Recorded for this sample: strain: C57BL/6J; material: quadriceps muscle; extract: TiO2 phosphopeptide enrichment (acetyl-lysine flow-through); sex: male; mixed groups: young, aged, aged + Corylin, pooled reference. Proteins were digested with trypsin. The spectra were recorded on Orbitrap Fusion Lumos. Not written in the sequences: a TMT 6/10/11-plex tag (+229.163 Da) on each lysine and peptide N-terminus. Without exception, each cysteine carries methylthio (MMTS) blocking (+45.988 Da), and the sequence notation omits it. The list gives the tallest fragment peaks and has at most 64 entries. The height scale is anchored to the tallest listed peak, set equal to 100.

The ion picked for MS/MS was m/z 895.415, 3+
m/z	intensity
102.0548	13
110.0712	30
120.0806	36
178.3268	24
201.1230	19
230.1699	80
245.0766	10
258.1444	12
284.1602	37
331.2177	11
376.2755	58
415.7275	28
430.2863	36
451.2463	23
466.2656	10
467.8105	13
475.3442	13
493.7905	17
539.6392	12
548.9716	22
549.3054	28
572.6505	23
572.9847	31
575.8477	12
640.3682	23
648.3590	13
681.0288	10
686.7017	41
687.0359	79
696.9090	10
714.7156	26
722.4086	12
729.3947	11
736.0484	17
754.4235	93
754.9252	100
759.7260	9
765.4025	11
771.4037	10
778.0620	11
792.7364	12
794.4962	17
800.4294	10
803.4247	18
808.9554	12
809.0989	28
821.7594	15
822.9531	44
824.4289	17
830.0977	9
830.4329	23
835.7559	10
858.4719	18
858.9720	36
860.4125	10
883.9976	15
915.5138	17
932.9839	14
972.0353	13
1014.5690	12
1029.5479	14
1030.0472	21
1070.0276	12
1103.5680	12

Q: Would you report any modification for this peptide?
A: Yes. What should be reported: oxidation on M15, phosphorylation on T16 and phosphorylation on S17.

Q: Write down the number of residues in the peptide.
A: It has 18 residues.

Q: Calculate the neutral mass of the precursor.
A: By the relation M = (m/z − 1.00728) × 3, M is 2683.223 Da.

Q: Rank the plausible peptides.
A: YKAISEELDHALNDM[+15.9949]T[+79.9663]S[+79.9663]I
Estimated confidence: 0.99

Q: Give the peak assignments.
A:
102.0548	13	imm E
110.0712	30	imm H
120.0806	36	unassigned
178.3268	24	unassigned
201.1230	19	y2-H3PO4
230.1699	80	cleaved tag
245.0766	10	unassigned
258.1444	12	unassigned
284.1602	37	unassigned
331.2177	11	unassigned
376.2755	58	unassigned
415.7275	28	unassigned
430.2863	36	unassigned
451.2463	23	unassigned
466.2656	10	unassigned
467.8105	13	b4++
475.3442	13	unassigned
493.7905	17	unassigned
539.6392	12	unassigned
548.9716	22	unassigned
549.3054	28	unassigned
572.6505	23	unassigned
572.9847	31	unassigned
575.8477	12	b6++
640.3682	23	b7++
648.3590	13	unassigned
681.0288	10	unassigned
686.7017	41	unassigned
687.0359	79	unassigned
696.9090	10	b8++
714.7156	26	unassigned
722.4086	12	unassigned
729.3947	11	unassigned
736.0484	17	unassigned
754.4235	93	b9++
754.9252	100	b9++ isotope
759.7260	9	unassigned
765.4025	11	unassigned
771.4037	10	unassigned
778.0620	11	unassigned
792.7364	12	unassigned
794.4962	17	unassigned
800.4294	10	unassigned
803.4247	18	unassigned
808.9554	12	unassigned
809.0989	28	unassigned
821.7594	15	unassigned
822.9531	44	b10++
824.4289	17	unassigned
830.0977	9	unassigned
830.4329	23	unassigned
835.7559	10	unassigned
858.4719	18	b11++
858.9720	36	b11++ isotope
860.4125	10	unassigned
883.9976	15	unassigned
915.5138	17	unassigned
932.9839	14	unassigned
972.0353	13	b13++
1014.5690	12	unassigned
1029.5479	14	b14++
1030.0472	21	b14++ isotope
1070.0276	12	unassigned
1103.5680	12	unassigned

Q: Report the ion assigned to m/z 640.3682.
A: m/z 640.3682 represents b7++, namely the first 7 residues (YKAISEE), charge 2+.

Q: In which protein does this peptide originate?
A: Tropomyosin alpha-1 chain (Tpm1, P58771), residues 267 to 284.

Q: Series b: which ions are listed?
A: b4, b6, b7, b8, b9, b10, b11, b13 and b14.